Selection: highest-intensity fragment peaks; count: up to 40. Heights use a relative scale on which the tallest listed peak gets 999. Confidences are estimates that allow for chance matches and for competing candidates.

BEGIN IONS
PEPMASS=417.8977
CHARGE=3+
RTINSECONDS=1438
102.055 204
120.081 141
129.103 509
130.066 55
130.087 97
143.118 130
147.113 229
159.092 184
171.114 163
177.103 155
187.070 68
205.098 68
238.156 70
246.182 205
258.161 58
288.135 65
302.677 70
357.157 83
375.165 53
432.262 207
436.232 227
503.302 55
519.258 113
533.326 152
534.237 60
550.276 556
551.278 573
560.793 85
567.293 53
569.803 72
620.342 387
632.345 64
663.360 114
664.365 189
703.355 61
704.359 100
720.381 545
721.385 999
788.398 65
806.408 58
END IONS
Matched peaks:
147.11,y(1)+ +K
246.18,y(2)+ +V
432.26,y(3)+ +W
620.34,y(5)+ +ST
806.41,y(7)+ +GE
569.80,y(10)++ +KGF
503.30,b(5)+
632.35,b(6)+ +E
129.10,y(1)-H2O+
130.09,y(1)-NH3+
788.40,y(7)-H2O+
560.79,y(10)-H2O++
357.16,int(STW-H2O)
375.17,int(STW)
102.06,imm. E
120.08,imm. F
159.09,imm. W
Candidates, best first:
* LKGFGESTWVK	secure, 99%
Monoisotopic mass: 1250.6659 Da
Explained intensity: 37%
Cleavages seen: 7 of 10
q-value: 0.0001
Source protein: Carbon monoxide dehydrogenase (SAMN02745219_00985, A0A1M6DNM0)
Neutral mass: 1250.671 Da
Residues the ladder does not order: K2-F4, S7-T8
Further peaks fit a co-eluting peptide: IGINGFGR/2 at m/z 417.24, with b(2)+ 171.11, y(4)+ 436.23, y(5)+ 550.28, y(6)+ 663.36, y(7)+ 720.38

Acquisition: Species of origin: Desulfofundulus sp. TPOSR. The sample: strain: TPOSR (DSM 110707); genome: GCF_011393055.1; material: cells; treatment: lactate (20 mM) as electron donor; time: mid-exponential phase. Digestion: trypsin. These are HCD spectra acquired on Orbitrap Exploris 480.